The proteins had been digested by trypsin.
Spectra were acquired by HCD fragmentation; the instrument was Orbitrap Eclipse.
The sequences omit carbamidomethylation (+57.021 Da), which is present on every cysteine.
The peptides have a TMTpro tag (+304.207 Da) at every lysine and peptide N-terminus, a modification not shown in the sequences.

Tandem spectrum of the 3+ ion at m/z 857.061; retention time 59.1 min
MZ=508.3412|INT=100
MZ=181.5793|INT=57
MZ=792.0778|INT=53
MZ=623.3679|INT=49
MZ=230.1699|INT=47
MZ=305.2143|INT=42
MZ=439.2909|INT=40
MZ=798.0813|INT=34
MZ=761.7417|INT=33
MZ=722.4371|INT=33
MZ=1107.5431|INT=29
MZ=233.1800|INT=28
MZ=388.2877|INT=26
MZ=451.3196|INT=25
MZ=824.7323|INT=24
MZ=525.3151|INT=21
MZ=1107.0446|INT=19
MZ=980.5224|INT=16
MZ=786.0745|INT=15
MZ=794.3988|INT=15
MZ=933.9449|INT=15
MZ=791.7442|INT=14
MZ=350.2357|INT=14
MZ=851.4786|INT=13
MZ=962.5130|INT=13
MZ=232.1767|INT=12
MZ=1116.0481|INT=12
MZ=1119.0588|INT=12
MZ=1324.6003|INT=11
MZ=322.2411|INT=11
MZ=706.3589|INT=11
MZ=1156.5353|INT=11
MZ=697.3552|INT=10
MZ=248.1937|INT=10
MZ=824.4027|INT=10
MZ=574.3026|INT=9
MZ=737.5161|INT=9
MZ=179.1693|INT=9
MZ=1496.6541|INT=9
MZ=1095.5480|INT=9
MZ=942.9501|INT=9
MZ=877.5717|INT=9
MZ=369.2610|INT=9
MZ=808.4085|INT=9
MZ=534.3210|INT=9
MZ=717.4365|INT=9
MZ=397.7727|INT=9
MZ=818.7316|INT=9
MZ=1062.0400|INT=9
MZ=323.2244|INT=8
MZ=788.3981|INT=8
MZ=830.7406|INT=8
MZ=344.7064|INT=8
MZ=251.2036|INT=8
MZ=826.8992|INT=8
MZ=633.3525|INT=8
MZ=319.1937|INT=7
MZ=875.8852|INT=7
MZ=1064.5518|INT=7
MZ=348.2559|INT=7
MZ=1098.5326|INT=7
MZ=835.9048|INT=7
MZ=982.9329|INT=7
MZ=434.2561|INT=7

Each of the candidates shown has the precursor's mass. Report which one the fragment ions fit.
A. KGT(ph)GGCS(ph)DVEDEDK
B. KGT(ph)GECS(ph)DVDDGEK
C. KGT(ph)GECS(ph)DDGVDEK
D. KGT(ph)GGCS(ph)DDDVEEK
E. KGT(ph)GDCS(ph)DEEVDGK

Choice E (KGT(ph)GDCS(ph)DEEVDGK).

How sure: 0.99
Ions assigned:
451.32	y1
508.34	y2
623.37	y3
722.44	y4
851.48	y5
980.52	y6
1095.55	y7
737.52	b1
369.26	b1++
397.77	b2++
574.30	b5++
962.51	y6-H2O
1324.60	y9-H3PO4
1496.65	y11-H3PO4
877.57	b3-H3PO4
439.29	b3-H3PO4++
525.32	b5-H3PO4++
824.40	p-H3PO4+++
305.21	cleaved tag
824.73	p-H3PO4+++ iso1